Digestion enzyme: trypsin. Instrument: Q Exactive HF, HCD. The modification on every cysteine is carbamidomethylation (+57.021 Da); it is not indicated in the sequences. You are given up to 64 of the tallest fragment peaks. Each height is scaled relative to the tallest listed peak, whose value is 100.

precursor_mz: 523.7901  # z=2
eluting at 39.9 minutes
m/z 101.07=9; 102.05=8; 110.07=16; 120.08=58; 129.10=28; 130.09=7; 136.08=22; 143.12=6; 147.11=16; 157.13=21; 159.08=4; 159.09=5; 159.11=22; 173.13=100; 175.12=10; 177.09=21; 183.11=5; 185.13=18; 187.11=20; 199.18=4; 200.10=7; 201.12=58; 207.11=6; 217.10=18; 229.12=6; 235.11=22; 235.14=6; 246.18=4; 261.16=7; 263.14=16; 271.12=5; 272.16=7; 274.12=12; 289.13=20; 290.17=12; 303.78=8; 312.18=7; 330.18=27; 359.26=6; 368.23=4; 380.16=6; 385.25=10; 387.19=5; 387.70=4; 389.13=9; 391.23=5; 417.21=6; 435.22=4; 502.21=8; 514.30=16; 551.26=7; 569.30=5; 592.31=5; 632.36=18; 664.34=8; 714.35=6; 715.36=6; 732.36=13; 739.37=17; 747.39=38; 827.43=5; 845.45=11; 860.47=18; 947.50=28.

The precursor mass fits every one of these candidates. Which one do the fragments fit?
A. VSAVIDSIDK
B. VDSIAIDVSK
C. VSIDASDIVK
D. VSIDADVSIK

Which one? C, VSIDASDIVK.

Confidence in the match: 0.99
What each peak is: 129.10: y1-H2O, 130.09: y1-NH3, 147.11: y1, 159.11: a2, 187.11: b2, 246.18: y2, 272.16: y5-H2O++, 359.26: y3, 632.36: y6, 747.39: y7, 860.47: y8, 947.50: y9